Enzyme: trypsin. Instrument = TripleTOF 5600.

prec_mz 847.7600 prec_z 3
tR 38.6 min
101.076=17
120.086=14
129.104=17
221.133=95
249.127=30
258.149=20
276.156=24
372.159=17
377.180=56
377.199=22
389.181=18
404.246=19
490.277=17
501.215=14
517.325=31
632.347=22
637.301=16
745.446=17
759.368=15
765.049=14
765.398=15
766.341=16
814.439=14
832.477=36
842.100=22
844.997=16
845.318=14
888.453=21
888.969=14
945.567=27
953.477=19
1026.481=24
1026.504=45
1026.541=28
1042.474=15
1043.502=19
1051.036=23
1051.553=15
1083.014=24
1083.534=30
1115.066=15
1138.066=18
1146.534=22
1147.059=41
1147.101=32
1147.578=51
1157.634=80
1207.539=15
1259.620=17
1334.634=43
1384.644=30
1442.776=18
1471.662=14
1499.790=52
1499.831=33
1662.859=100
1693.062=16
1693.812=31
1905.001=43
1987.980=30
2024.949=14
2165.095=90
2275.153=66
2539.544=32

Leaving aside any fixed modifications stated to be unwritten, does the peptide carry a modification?
Yes, as follows: oxidation on M5.

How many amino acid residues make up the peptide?
Peptide length = 21 residues.

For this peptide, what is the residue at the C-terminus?
Lysine, i.e. K.

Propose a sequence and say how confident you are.
  TFQLM(+15.99)ELYGREPDLSLDIKEK | 99%

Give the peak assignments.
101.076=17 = unassigned
120.086=14 = unassigned
129.104=17 = unassigned
221.133=95 = a2
249.127=30 = b2
258.149=20 = y2-H2O
276.156=24 = y2
372.159=17 = unassigned
377.180=56 = b3
377.199=22 = unassigned
389.181=18 = internal QLM(+15.99)
404.246=19 = y3
490.277=17 = internal LYGR
501.215=14 = unassigned
517.325=31 = y4
632.347=22 = y5
637.301=16 = b5
745.446=17 = y6
759.368=15 = unassigned
765.049=14 = unassigned
765.398=15 = unassigned
766.341=16 = b6
814.439=14 = unassigned
832.477=36 = y7
842.100=22 = p-NH3^3
844.997=16 = unassigned
845.318=14 = unassigned
888.453=21 = unassigned
888.969=14 = unassigned
945.567=27 = y8
953.477=19 = unassigned
1026.481=24 = unassigned
1026.504=45 = y17^2
1026.541=28 = unassigned
1042.474=15 = b8
1043.502=19 = unassigned
1051.036=23 = unassigned
1051.553=15 = unassigned
1083.014=24 = unassigned
1083.534=30 = unassigned
1115.066=15 = unassigned
1138.066=18 = y19-H2O^2
1146.534=22 = unassigned
1147.059=41 = unassigned
1147.101=32 = y19^2
1147.578=51 = unassigned
1157.634=80 = y10
1207.539=15 = unassigned
1259.620=17 = unassigned
1334.634=43 = unassigned
1384.644=30 = b11
1442.776=18 = y12
1471.662=14 = unassigned
1499.790=52 = y13
1499.831=33 = unassigned
1662.859=100 = y14
1693.062=16 = unassigned
1693.812=31 = unassigned
1905.001=43 = y16
1987.980=30 = unassigned
2024.949=14 = b17
2165.095=90 = y18
2275.153=66 = y19-H2O
2539.544=32 = unassigned

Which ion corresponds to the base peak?
m/z 1662.859 represents y14, namely the last 14 residues (YGREPDLSLDIKEK), charge 1+.

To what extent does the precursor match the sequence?
The calculated m/z equals 847.7684; accordingly, the error equals -9.9 ppm.

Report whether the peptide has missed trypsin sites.
The number of missed sites is 2: after R10 and K19.

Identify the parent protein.
Major urinary protein 3 (Mup3, P04939), residues 135 to 155.